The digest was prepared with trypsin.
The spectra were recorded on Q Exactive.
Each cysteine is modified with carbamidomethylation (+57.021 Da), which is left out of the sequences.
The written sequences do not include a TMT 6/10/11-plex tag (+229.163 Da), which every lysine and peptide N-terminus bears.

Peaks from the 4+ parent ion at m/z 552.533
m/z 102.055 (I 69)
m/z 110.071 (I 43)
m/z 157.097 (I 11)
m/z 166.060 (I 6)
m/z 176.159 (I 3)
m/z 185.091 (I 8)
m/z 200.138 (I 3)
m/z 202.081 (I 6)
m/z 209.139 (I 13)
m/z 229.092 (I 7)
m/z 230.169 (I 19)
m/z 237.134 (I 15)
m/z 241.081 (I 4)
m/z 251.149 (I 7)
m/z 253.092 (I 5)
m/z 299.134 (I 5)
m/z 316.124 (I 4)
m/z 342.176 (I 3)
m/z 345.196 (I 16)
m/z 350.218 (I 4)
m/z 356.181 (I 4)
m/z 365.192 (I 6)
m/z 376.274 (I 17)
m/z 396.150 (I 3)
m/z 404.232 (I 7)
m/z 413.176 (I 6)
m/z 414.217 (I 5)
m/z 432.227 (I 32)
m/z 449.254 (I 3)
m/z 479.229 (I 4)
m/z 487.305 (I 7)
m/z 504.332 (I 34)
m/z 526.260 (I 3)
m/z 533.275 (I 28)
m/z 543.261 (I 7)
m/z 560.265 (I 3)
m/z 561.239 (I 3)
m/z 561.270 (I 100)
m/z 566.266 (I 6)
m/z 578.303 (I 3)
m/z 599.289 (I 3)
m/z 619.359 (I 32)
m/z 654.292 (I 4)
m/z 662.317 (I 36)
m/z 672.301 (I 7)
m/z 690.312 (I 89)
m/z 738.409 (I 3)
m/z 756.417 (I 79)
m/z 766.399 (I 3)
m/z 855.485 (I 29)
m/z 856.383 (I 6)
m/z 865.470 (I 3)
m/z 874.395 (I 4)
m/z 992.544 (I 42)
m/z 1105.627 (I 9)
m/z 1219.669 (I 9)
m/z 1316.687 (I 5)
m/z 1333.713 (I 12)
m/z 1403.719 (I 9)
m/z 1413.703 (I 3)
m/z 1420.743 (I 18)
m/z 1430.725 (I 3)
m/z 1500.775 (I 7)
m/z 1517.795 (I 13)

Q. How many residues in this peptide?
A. 15 amino acid residues.

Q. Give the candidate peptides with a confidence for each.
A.
1) DSEEPSNNIHVHDQK, probability 99%

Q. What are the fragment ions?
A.
b3: 561.270
b4: 690.312
y4: 756.417
imm(E): 102.055
imm(H): 110.071
y6: 992.544
a4: 662.317
y2: 504.332
b2: 432.227
y3: 619.359
y5: 855.485
a3: 533.275
tag ion: 230.169
y10: 1420.743
y1: 376.274
b1: 345.196
int HV: 237.134
int HV-CO: 209.139
y11: 1517.795
y9: 1333.713
int PS-CO: 157.097
y7: 1105.627
y10-NH3: 1403.719
y8: 1219.669
int PS: 185.091
b4-H2O: 672.301
a2: 404.232
int NN: 229.092
b3-H2O: 543.261
y2-NH3: 487.305
y11-NH3: 1500.775
int IH: 251.149
int SN: 202.081
int PSNN: 413.176
int NIH: 365.192
b6-H2O: 856.383
y9-NH3: 1316.687
b2-H2O: 414.217
int PSN: 299.134
int HD: 253.092
b6: 874.395
int IHV: 350.218
int SNN: 316.124
int NNI: 342.176
int PSNNI: 526.260
y4-H2O: 738.409